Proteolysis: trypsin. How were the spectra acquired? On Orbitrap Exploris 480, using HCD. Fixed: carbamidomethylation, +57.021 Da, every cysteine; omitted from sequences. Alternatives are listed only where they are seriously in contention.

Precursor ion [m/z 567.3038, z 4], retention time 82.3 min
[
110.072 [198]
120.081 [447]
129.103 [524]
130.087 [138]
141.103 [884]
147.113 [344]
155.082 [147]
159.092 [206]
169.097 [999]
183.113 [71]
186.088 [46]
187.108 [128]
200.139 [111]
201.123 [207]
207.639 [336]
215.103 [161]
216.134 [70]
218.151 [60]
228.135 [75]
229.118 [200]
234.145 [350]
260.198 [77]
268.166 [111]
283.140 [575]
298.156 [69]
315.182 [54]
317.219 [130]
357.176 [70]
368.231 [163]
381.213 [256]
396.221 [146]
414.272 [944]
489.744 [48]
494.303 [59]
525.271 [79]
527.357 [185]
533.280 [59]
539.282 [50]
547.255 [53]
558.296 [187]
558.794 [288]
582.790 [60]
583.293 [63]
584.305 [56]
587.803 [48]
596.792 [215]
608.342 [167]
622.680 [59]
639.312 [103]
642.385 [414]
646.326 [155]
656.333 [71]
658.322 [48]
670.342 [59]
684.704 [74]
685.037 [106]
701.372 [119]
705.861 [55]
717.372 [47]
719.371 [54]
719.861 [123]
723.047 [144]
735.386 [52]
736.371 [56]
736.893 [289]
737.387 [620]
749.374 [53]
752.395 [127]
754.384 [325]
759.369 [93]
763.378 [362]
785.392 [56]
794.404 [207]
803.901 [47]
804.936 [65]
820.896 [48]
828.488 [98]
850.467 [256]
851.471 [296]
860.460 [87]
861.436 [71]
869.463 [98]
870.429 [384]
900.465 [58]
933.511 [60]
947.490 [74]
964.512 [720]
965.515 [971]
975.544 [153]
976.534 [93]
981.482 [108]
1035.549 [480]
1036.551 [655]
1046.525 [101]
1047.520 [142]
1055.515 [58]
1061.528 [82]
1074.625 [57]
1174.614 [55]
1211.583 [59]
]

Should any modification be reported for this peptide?
Modifications to report: none.

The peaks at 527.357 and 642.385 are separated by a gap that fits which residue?
A gap of 115.028 fits aspartate (D), residue mass 115.027.

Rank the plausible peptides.
VDWKETPQAHVFSVDLPGLK
Conf.: 99%

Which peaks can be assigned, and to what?
| m/z | ion |
|---|---|
| 110.072 | imm(H) |
| 120.081 | imm(F) |
| 129.103 | y_1-H2O |
| 130.087 | y_1-NH3 |
| 147.113 | y_1 |
| 159.092 | imm(W) |
| 187.108 | a_2 |
| 207.639 | y_4++ |
| 215.103 | b_2 |
| 260.198 | y_2 |
| 268.166 | LPG internal |
| 317.219 | y_3 |
| 414.272 | y_4 |
| 527.357 | y_5 |
| 596.792 | b_10++ |
| 622.680 | y_17+++ |
| 642.385 | y_6 |
| 646.326 | b_11++ |
| 658.322 | b_5 |
| 684.704 | y_18+++ |
| 685.037 | y_18+++ iso1 |
| 719.861 | b_12++ |
| 723.047 | y_19+++ |
| 759.369 | b_6 |
| 763.378 | b_13++ |
| 803.901 | b_14-H2O++ |
| 804.936 | y_15++ |
| 828.488 | y_8 |
| 860.460 | y_16-H2O++ |
| 869.463 | y_16++ |
| 870.429 | b_15++ |
| 933.511 | y_17++ |
| 1055.515 | b_9 |
| 1074.625 | y_10 |

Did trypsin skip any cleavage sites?
1 skipped, after K4.

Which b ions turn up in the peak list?
b2, b5, b6, b9, b10, b11, b12, b13 and b15.

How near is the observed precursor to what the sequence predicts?
Compared with the calculated m/z (567.3021), the error amounts to +3.0 ppm.